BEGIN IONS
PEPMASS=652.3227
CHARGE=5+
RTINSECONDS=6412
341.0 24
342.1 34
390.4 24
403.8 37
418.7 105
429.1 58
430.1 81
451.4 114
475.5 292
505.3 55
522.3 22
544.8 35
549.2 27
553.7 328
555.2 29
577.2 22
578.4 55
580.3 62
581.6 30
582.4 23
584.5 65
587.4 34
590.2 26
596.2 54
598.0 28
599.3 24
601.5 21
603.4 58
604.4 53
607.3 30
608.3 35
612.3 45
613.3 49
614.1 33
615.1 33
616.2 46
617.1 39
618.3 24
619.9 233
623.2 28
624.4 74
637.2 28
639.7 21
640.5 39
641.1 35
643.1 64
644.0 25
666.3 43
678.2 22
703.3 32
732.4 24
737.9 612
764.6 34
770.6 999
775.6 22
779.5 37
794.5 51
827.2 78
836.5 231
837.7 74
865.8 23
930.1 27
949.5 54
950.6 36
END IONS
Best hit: [TMTpro]-TLFLGIPDENFEDHSAPPS[Phospho]PEEK[TMTpro] (very likely, 90%) or [TMTpro]-TLFLGIPDENFEDHS[Phospho]APPSPEEK[TMTpro] (long shot, 5%)
These differ only in where the modification sits.
Mods: a TMTpro tag on the N-terminus, phosphorylation on S19 and a TMTpro tag on K23; Molecular formula: C131[13C]14H220N29[15N]4O49P; Calculated mass: 3256.5826 Da; Mass error: -1.7 ppm; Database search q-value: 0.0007; Protein's organism: Mus musculus
Peak assignments for the leading candidate: b5^2+ (418.7), y1 (451.4), b6^2+ (475.5), y2 (580.3), y8^2+ (619.9), b3 (666.3), y16^3+ or y17-H3PO4^3+ (737.9), y17^3+ (770.6), b4 (779.5), b5 (836.5), b5 isotope (837.7)

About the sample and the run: organism=Mus musculus. The study asks which genetic factors drive protein phosphorylation across genetically diverse mice. Heart, kidney and liver from one male and one female mouse of each of 58 Collaborative Cross strains were profiled for proteins, phosphopeptides and transcripts. Phosphorylation QTL were mapped and mediation analysis identified kinases and other regulators. Each run is a TMT multiplex of many mice. Experimental condition: strain: Collaborative Cross strains (mixed in multiplex); material: kidney; treatment: fasted 6 hours; extract: Fe-NTA phosphopeptide enrichment; multiplexed samples: male and female mice of 58 Collaborative Cross strains plus pooled reference. Proteolysis: trypsin. How were the ions fragmented? By CID. Fragments were measured at unit resolution, so match them within 0.5 m/z.